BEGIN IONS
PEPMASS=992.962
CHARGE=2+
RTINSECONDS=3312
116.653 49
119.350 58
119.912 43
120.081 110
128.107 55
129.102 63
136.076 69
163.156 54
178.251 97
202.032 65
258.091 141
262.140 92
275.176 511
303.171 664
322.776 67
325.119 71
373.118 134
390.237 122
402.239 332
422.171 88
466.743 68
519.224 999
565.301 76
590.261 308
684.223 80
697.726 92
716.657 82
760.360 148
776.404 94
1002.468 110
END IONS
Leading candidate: (+42.01)-LFVYSEAMNQGLAPC(+57.02)DK [fairly confident]
Mods: acetylation on the N-terminus and carbamidomethylation on C15
Chemical formula: C87H133N21O28S2
Intensity explained: 79%
Cleavages seen: 9 of 16
Measured neutral mass: 1983.909 Da
Order taken from the database: L1-F2, S5-M8, N9-Q10, G11-L12, D16-K17
Assignments:
| m/z | ion |
|---|---|
| 120.081 | immonium F |
| 128.107 | a1 |
| 129.102 | y1-H2O |
| 136.076 | immonium Y |
| 258.091 | int. PC(+57.02) |
| 262.140 | y2 |
| 275.176 | a2 |
| 303.171 | b2 |
| 373.118 | int. PC(+57.02)D |
| 402.239 | b3 |
| 422.171 | y3 |
| 519.224 | y4 |
| 565.301 | b4 |
| 590.261 | y5 |
| 760.360 | y7 |
| 1002.468 | y9 |

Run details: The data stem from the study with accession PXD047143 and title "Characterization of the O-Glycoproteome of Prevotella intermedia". The origin of the sample is Prevotella intermedia ATCC 25611 = DSM 20706. Protein digestion was performed with trypsin. Acquisition was done on Orbitrap Fusion Lumos.